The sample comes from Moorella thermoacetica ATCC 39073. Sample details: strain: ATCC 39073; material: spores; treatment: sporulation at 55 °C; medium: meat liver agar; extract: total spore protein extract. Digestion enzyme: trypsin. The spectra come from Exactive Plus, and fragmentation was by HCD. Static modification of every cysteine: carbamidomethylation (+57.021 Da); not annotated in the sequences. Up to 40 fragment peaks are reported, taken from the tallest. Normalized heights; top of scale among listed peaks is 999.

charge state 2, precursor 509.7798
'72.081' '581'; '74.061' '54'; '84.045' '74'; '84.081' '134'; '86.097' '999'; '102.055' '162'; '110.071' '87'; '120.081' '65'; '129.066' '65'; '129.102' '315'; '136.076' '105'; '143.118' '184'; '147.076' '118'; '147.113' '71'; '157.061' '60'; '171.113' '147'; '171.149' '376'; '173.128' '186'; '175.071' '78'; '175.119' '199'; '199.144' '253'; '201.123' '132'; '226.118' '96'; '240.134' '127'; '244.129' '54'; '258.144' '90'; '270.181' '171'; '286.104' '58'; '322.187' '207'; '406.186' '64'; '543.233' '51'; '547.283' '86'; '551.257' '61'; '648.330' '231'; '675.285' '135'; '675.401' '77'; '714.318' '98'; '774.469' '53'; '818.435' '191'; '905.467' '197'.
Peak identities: 175.119 y1 +R | 547.283 y5 | 648.330 y6 +T | 818.435 y8 +GL | 905.467 y9 +S | 201.123 b2 +IS | 258.144 b3 +G | 240.134 b3-H2O | 173.128 a2 | 74.061 Imm-T | 84.045 Imm-E-H2O | 86.097 Imm-L/I | 102.055 Imm-E
Proposed sequence: ISGLTTEAAR [firm, 99%]
Modifications: none
Elemental formula: C42H75N13O16
Error: -0.4 ppm
Backbone bonds with an ion: 6 of 9
Measured neutral mass: 1017.545 Da
Order not fixed by the main ion series: T6-A9